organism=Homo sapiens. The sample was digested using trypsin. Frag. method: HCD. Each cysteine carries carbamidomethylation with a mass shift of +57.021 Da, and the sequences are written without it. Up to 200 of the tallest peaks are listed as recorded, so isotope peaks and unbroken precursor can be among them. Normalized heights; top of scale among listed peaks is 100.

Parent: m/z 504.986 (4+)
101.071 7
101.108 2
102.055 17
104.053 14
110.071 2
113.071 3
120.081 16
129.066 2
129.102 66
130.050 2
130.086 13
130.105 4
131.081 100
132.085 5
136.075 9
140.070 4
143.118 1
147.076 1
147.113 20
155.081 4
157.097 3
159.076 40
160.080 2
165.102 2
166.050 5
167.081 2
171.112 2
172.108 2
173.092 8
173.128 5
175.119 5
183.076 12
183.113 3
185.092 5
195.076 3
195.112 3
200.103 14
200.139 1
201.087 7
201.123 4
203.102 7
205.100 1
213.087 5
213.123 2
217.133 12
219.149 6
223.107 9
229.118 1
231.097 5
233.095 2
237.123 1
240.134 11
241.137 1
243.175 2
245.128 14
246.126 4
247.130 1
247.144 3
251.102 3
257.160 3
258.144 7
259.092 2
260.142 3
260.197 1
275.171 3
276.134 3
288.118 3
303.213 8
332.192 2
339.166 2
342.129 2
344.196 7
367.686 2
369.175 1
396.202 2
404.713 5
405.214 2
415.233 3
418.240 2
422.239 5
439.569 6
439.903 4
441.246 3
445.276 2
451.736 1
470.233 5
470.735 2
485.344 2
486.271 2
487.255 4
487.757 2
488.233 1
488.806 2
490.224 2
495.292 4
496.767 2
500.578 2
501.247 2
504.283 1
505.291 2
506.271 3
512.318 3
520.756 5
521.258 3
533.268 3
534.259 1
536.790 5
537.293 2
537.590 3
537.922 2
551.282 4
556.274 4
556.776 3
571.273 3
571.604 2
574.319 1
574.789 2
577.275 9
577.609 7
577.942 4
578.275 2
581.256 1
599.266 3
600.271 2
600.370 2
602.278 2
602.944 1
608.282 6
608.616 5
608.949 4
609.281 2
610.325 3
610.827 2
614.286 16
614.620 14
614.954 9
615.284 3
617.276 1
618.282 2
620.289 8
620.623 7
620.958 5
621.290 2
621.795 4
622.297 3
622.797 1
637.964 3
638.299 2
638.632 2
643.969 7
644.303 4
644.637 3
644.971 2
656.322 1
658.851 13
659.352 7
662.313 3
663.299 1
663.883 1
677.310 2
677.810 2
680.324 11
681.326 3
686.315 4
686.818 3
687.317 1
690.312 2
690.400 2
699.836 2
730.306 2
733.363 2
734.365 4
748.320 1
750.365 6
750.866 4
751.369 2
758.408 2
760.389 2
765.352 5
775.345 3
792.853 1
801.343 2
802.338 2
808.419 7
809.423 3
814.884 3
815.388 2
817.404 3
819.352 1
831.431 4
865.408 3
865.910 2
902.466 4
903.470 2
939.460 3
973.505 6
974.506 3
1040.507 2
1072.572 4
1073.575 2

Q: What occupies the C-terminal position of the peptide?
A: Lysine, written K.

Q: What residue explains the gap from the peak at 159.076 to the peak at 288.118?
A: That is a gap of 129.042, so it matches glutamate (E) (residue mass 129.043).

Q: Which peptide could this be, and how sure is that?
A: SAETEKEMATMKEEFQK
Conf.: very high

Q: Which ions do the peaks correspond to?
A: 147.113 is y1 | 275.171 is y2 | 422.239 is y3 | 551.282 is y4 | 680.324 is y5 | 808.419 is y6 | 404.713 is y6++ | 939.460 is y7 | 470.233 is y7++ | 1040.507 is y8 | 520.756 is y8++ | 556.274 is y9++ | 621.795 is y10++ | 686.315 is y11++ | 750.365 is y12++ | 500.578 is y12+++ | 814.884 is y13++ | 865.408 is y14++ | 577.275 is y14+++ | 620.289 is y15+++ | 643.969 is y16+++ | 159.076 is b2 | 288.118 is b3 | 775.345 is b7 | 129.102 is y1-H2O | 130.086 is y1-NH3 | 257.160 is y2-H2O | 258.144 is y2-NH3 | 533.268 is y4-H2O | 534.259 is y4-NH3 | 662.313 is y5-H2O | 663.299 is y5-NH3 | 396.202 is y6-NH3++ | 677.310 is y11-H2O++ | 131.081 is a2 | 155.081 is int. AT-H2O | 173.092 is int. AT | 183.076 is int. AE-H2O | 201.087 is int. AE | 203.102 is int. ET-CO | 205.100 is int. TM-CO | 213.087 is int. ET-H2O | 231.097 is int. ET | 233.095 is int. TM | 259.092 is int. EE | 260.142 is int. MK | 276.134 is int. FQ | 488.233 is int. ETEK | 101.071 is imm Q | 101.108 is imm K | 102.055 is imm E | 104.053 is imm M | 120.081 is imm F | 130.105 is y1-H2O 13C | 132.085 is a2 13C | 160.080 is b2 13C | 405.214 is y6++ 13C | 470.735 is y7++ 13C | 521.258 is y8++ 13C | 556.776 is y9++ 13C | 577.609 is y14+++ 13C | 577.942 is y14+++ 13C2 | 578.275 is y14+++ 13C3 | 620.623 is y15+++ 13C | 620.958 is y15+++ 13C2 | 621.290 is y15+++ 13C3 | 622.297 is y10++ 13C | 622.797 is y10++ 13C2 | 644.303 is y16+++ 13C | 644.637 is y16+++ 13C2 | 644.971 is y16+++ 13C3 | 677.810 is y11-H2O++ 13C | 681.326 is y5 13C | 686.818 is y11++ 13C | 687.317 is y11++ 13C2 | 750.866 is y12++ 13C | 751.369 is y12++ 13C2 | 809.423 is y6 13C | 815.388 is y13++ 13C | 865.910 is y14++ 13C

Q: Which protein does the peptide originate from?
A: Myosin-2 (MYH2, Q9UKX2), residues 848 to 864 (other genes whose proteins hold it: 2).

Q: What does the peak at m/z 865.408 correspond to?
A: For m/z 865.408, the assignment is y14++: the last 14 residues (TEKEMATMKEEFQK), charge 2+.